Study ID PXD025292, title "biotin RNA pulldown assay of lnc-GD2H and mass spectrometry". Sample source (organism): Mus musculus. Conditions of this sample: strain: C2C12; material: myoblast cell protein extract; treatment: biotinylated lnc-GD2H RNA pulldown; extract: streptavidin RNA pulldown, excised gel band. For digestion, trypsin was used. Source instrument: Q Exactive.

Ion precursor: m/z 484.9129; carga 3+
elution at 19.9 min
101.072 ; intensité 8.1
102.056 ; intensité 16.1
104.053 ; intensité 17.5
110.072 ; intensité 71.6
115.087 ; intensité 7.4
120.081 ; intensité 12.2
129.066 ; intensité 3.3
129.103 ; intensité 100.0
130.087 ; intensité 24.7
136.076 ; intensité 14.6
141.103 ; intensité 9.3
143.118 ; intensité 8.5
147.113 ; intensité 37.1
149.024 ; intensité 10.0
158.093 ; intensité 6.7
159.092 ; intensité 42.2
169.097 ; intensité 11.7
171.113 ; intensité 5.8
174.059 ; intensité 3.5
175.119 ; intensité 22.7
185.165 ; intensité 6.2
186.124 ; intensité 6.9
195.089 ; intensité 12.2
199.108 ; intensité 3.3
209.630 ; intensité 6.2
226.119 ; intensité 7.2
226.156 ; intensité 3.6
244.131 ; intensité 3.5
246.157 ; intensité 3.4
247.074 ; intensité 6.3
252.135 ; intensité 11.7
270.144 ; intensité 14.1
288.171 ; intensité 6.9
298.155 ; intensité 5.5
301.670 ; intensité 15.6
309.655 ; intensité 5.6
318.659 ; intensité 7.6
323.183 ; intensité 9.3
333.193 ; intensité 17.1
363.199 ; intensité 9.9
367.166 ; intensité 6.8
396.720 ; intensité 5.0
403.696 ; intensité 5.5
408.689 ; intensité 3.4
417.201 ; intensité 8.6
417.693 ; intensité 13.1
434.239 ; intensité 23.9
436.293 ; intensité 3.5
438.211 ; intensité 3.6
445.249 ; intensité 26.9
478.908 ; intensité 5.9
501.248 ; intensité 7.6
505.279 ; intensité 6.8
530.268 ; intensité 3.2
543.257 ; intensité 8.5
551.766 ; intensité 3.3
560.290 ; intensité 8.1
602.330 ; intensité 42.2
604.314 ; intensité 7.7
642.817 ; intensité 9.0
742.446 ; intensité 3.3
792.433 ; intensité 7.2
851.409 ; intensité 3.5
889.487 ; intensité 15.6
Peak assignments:
147.113 → y1
333.193 → y2
434.239 → y3
505.279 → y4
602.330 → y5
301.670 → y5(2+)
195.089 → b2
323.183 → b3
318.659 → b6(2+)
851.409 → b8
129.103 → y1-H2O
130.087 → y1-NH3
252.135 → b5-H2O(2+)
309.655 → b6-H2O(2+)
367.166 → b7-NH3(2+)
417.201 → b8-H2O(2+)
417.693 → b8-NH3(2+)
501.248 → b10-H2O(2+)
551.766 → b11-H2O(2+)
478.908 → parent-H2O(3+)
141.103 → int. PA-CO
169.097 → int. PA
171.113 → int. PT-CO
186.124 → int. GK
199.108 → int. PT
226.156 → int. KP
270.144 → int. TPA
110.072 → imm(H)
159.092 → imm(W)
Proposed peptides:
- HGKPTDNTPATWK | firm
Elemental formula: C64H97N19O20
Calculated mass: 1451.7157 Da
Mass error: +0.8 ppm
Matched intensity: 64%
Bond coverage: 8 of 12
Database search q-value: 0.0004
Protein match: H/ACA ribonucleoprotein complex subunit DKC1 (Dkc1, Q9ESX5)
Position in protein: 401-413
Organism: Mus musculus
Order taken from the database: H1-G2, P4-D6, N7-T8